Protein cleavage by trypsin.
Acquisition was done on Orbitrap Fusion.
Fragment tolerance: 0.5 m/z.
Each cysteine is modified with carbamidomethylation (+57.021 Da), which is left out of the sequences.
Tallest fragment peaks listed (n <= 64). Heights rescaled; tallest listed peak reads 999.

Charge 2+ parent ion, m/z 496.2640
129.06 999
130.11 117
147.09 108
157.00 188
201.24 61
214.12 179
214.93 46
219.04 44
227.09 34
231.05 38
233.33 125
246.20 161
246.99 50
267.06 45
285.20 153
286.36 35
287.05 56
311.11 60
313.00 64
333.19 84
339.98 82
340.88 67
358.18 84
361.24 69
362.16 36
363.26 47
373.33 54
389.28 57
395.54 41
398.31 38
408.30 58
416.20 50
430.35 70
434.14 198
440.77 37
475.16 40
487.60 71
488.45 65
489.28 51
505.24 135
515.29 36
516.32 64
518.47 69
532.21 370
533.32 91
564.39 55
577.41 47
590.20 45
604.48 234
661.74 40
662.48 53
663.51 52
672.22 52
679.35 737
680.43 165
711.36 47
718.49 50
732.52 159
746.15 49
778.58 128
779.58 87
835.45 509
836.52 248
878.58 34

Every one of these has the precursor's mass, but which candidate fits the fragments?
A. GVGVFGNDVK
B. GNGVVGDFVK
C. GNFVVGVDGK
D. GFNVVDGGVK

A, that is, GVGVFGNDVK. b and y ions that find a matching peak: 15 for A, 4 for B, 2 for C and 4 for D.

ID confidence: very strong, 99%
Labelled peaks:
ion	m/z
a2+	129.06
y1+	147.09
b2+	157.00
b3+	214.12
y2+	246.20
a4+	285.20
y3+	361.24
y4+	475.16
y5-NH3+	515.29
y5+	532.21
y5+ isotope	533.32
y6+	679.35
y6+ isotope	680.43
y7+	778.58
y8+	835.45
y8+ isotope	836.52